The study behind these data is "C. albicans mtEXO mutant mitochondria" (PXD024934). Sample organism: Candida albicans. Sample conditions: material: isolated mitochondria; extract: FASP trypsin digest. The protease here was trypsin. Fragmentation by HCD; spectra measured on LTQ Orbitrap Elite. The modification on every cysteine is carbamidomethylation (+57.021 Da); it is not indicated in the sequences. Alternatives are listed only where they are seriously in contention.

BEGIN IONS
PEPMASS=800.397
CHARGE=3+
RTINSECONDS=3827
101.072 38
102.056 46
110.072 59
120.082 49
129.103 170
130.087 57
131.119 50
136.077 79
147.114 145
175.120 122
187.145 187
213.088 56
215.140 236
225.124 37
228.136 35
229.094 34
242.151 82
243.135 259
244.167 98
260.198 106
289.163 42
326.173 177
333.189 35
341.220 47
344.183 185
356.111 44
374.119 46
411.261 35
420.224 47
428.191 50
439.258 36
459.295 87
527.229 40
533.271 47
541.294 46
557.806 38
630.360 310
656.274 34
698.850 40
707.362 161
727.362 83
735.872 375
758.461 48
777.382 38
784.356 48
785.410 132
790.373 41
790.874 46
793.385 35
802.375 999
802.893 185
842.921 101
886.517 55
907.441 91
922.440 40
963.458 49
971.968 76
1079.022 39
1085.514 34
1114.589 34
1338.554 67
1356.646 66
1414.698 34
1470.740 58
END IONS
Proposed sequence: IETIEEDVGPSDNNGAKPLSSAR
Reliability: high
Mods: none; Elemental formula: C99H163N29O40; Calculated monoisotopic mass: 2398.1612 Da; Cleavages seen: 15 of 22; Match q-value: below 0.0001; Observed mass: 2398.169 Da; Residues whose order the peaks leave open: I1-E2, P10-D12, G15-A16, P18-L19, S21-A22
Matched peaks:
| m/z | ion |
|---|---|
| 102.056 | E immonium |
| 175.120 | y1 |
| 215.140 | a2 |
| 225.124 | b2-H2O |
| 229.094 | int NN |
| 243.135 | b2 |
| 326.173 | b3-H2O |
| 333.189 | y3 |
| 344.183 | b3 |
| 356.111 | int EED-H2O |
| 374.119 | int EED |
| 420.224 | y4 |
| 439.258 | b4-H2O |
| 557.806 | y11++ |
| 630.360 | y6 |
| 698.850 | y14-NH3++ |
| 707.362 | y14++ |
| 727.362 | y15-NH3++ |
| 735.872 | y15++ |
| 758.461 | y7 |
| 785.410 | y16++ |
| 842.921 | y17++ |
| 886.517 | y9 |
| 907.441 | y18++ |
| 963.458 | y19-NH3++ |
| 971.968 | y19++ |
| 1079.022 | y21++ |
| 1114.589 | y11 |
| 1470.740 | y15 |